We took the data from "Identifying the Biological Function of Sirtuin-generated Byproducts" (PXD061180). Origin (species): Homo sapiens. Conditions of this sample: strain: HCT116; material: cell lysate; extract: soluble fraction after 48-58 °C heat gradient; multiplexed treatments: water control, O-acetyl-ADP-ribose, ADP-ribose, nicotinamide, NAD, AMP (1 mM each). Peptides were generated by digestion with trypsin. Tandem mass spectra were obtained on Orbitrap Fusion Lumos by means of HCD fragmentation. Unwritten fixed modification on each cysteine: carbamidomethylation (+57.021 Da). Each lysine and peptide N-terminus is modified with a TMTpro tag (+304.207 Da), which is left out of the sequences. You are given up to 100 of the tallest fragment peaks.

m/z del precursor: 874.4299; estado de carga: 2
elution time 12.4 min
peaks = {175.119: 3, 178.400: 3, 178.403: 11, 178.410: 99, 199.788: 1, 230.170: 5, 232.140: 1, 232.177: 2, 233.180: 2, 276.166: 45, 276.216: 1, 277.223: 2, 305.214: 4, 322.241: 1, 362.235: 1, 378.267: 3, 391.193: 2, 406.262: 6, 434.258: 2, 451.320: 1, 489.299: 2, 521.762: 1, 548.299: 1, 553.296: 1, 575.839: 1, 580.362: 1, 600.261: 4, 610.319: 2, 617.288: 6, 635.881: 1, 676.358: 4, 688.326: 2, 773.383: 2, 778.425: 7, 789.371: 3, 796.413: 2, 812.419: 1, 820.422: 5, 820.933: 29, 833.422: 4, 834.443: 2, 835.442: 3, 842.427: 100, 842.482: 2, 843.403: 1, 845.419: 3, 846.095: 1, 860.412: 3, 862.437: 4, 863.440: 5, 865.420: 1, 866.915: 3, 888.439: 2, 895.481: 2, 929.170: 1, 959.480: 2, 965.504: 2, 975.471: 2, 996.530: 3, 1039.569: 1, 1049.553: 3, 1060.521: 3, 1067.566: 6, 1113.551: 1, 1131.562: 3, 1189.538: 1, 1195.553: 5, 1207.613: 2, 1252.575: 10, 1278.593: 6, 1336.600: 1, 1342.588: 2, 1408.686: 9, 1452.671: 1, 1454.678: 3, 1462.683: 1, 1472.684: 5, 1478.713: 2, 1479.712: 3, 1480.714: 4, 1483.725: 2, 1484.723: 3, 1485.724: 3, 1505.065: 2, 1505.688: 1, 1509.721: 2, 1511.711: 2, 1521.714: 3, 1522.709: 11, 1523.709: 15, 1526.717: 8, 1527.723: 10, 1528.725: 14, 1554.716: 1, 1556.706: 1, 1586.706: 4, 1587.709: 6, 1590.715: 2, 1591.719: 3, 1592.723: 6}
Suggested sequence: TM[+15.9949]GYSVTAPEDTR
Conf.: firm
Mods: oxidation on M2
Elemental formula: C67[13C]7H119N17[15N]2O27S
Mass error: +1.9 ppm
Matched intensity: 41%
Bond coverage: 11 of 12
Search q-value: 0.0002
Taxon: Homo sapiens
Neutral mass: 1746.845 Da
Residues the ladder does not order: P9-E10
Explained peaks: y1 = 175.119 | y2 = 276.166 | whole tag = 305.214 | a1 = 378.267 | y3 = 391.193 | b1 = 406.262 | b2-CH4SO = 489.299 | b2 = 553.296 | y5-NH3 = 600.261 | b3 = 610.319 | y5 = 617.288 | y6 = 688.326 | b4 = 773.383 | y7 = 789.371 | b5-CH4SO = 796.413 | precursor-CH4SO 2+ = 842.427 | b5 = 860.412 | precursor-H2O 2+ = 865.420 | y8 = 888.439 | b6-CH4SO = 895.481 | b6 = 959.480 | y9 = 975.471 | b7-CH4SO = 996.530 | b7 = 1060.521 | b8-CH4SO = 1067.566 | b8-H2O = 1113.551 | b8 = 1131.562 | y11 = 1195.553 | y12-CH4SO = 1278.593 | y12 = 1342.588 | b11-CH4SO = 1408.686 | b11-H2O = 1454.678 | b11 = 1472.684